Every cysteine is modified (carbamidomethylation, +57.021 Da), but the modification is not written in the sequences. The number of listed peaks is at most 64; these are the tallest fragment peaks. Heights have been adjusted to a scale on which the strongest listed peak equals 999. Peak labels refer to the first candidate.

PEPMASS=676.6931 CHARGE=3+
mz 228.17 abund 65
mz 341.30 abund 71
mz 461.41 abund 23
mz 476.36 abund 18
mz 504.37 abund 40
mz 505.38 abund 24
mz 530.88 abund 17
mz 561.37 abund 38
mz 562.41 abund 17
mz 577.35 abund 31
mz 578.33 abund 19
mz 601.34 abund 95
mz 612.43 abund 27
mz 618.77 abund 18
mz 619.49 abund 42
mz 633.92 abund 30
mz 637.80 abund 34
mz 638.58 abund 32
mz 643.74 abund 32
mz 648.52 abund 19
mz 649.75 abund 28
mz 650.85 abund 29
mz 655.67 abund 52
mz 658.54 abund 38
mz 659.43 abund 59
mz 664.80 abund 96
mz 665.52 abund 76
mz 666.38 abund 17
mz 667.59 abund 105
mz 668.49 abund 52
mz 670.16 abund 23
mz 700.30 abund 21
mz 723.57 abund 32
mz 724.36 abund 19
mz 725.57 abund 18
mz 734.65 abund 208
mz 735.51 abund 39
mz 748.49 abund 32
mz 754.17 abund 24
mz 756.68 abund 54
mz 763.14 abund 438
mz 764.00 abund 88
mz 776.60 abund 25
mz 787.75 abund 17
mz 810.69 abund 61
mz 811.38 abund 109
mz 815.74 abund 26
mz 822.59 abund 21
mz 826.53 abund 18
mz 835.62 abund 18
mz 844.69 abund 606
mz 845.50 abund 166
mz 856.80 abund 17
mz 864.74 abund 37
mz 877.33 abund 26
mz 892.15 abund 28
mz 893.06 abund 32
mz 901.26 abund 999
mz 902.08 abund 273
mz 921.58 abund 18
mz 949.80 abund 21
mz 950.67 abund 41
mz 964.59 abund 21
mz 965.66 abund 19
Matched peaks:
- 612.43: y5
- 734.65: y13++
- 763.14: y14++ +G
- 844.69: y15++ +Y
- 901.26: y16++ +L
- 601.34: y16+++
- 228.17: b2 +VQ
- 341.30: b3 +L
- 504.37: b4 +Y
- 561.37: b5 +G
- 658.54: b6 +P
- 562.41: b5 isotope
Best match: VQLYGPTNFSPVINHVSR (0.99)
PTMs: none | Calculated mass: 2027.0589 Da | Precursor error: -0.7 ppm | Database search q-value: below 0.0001 | Residues the ladder does not order: V1-Q2, T7-I13, N14-R18

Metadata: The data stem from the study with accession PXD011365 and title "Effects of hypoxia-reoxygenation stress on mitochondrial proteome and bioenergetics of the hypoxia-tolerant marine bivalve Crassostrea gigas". Sample organism: Magallana gigas. Sample details: material: gill mitochondria; extract: phosphoprotein-enriched mitochondrial proteins. Cleaved with trypsin. Fragments were measured at unit resolution, so match them within 0.5 m/z.